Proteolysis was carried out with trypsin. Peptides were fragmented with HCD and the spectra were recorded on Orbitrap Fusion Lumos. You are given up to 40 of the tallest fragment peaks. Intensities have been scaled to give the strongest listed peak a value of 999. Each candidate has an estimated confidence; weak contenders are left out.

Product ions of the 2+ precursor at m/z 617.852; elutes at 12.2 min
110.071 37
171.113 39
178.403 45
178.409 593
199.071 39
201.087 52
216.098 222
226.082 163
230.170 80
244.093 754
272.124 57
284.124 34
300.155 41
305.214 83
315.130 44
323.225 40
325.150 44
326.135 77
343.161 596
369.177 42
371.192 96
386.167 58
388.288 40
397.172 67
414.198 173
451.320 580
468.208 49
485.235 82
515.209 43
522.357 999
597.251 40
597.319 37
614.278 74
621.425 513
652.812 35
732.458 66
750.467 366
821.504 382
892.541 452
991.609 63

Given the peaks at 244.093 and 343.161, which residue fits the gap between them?
Peak-to-peak difference 99.068; matches valine (V), residue mass 99.068.

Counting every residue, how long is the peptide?
Number of residues: 9.

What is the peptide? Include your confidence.
NEVAAEVAK[TMTpro]
Estimated probability: 0.99
Close rivals: none in contention

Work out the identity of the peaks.
451.320: y1 | 522.357: y2 | 621.425: y3 | 750.467: y4 | 821.504: y5 | 892.541: y6 | 991.609: y7 | 244.093: b2 | 343.161: b3 | 414.198: b4 | 485.235: b5 | 614.278: b6 | 732.458: y4-H2O | 226.082: b2-H2O | 325.150: b3-H2O | 326.135: b3-NH3 | 397.172: b4-NH3 | 468.208: b5-NH3 | 597.251: b6-NH3 | 216.098: a2 | 171.113: internal VA | 201.087: internal AE | 272.124: internal AAE | 300.155: internal EVA | 371.192: internal EVAA | 305.214: tag ion

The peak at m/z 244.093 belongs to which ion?
The peak at m/z 244.093 is the ion b2, which here means the first 2 residues (NE), charge 1+.

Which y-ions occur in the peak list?
y1, y2, y3, y4, y5, y6 and y7.

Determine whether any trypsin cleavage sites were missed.
It has none.

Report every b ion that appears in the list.
b2, b3, b4, b5 and b6.